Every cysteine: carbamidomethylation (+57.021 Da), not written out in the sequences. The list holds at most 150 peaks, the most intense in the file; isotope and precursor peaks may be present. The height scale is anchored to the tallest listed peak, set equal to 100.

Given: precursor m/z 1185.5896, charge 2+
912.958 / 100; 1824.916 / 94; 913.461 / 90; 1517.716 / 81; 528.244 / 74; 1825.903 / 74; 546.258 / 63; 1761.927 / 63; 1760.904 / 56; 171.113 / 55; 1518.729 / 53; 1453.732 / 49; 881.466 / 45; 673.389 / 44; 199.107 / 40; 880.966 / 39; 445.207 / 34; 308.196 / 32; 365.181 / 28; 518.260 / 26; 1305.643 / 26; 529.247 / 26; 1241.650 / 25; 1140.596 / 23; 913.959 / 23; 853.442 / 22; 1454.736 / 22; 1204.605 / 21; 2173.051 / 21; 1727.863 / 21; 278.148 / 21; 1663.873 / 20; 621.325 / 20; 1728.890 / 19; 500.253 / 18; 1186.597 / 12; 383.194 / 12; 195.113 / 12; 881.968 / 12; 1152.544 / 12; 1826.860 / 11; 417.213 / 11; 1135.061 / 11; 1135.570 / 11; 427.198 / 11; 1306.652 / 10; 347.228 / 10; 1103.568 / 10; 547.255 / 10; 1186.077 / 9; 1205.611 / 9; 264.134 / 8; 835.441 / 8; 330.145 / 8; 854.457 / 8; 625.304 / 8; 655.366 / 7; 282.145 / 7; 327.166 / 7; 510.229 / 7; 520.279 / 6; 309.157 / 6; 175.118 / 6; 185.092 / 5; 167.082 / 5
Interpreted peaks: 347.228 [y3] | 673.389 [y6] | 1204.605 [y10] | 1305.643 [y11] | 1517.716 [y13] | 1727.863 [y15] | 1824.916 [y16] | 912.958 [y16^2+] | 1135.061 [y20^2+] | 199.107 [b2] | 383.194 [b4] | 546.258 [b5] | 853.442 [b8] | 655.366 [y6-H2O] | 1140.596 [y10-CH4SO] | 1241.650 [y11-CH4SO] | 1453.732 [y13-CH4SO] | 1663.873 [y15-CH4SO] | 880.966 [y16-CH4SO^2+] | 278.148 [b3-H2O] | 365.181 [b4-H2O] | 528.244 [b5-H2O] | 625.304 [b6-H2O] | 835.441 [b8-H2O] | 171.113 [a2] | 518.260 [a5] | 167.082 [int(PS-H2O)] | 185.092 [int(PS)] | 195.113 [int(PP)] | 264.134 [int(PPS-H2O)] | 282.145 [int(PPS)] | 308.196 [int(PPI)] | 309.157 [int(PTQ-H2O)] | 327.166 [int(PTQ)] | 445.207 [int(PPSY)] | 520.279 [int(PPIPD)] | 621.325 [int(PPIPDT)] | 529.247 [b5-H2O isotope] | 881.466 [y16-CH4SO^2+ isotope] | 881.968 [y16-CH4SO^2+ 2nd isotope] | 913.461 [y16^2+ isotope] | 913.959 [y16^2+ 2nd isotope] | 1135.570 [y20^2+ isotope] | 1205.611 [y10 isotope] | 1306.652 [y11 isotope] | 1454.736 [y13-CH4SO isotope] | 1518.729 [y13 isotope]
ID: TPPSYPPIPDTPWM(ox)TPTQSLK
P(correct): 99%
PTMs: oxidation on M14; Elemental formula: C109H164N24O33S; Precursor error: +1.4 ppm; Explained intensity: 79%; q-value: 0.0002; Source protein: Ubiquitin-like domain-containing protein (PANT1444_LOCUS358, A0A7S0H5B8); Neutral mass: 2369.165 Da

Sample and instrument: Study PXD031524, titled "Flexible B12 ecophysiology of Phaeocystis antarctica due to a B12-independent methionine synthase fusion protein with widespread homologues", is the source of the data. The sample was obtained from Phaeocystis antarctica. The enzyme used for digestion was trypsin. The instrument used was Q Exactive.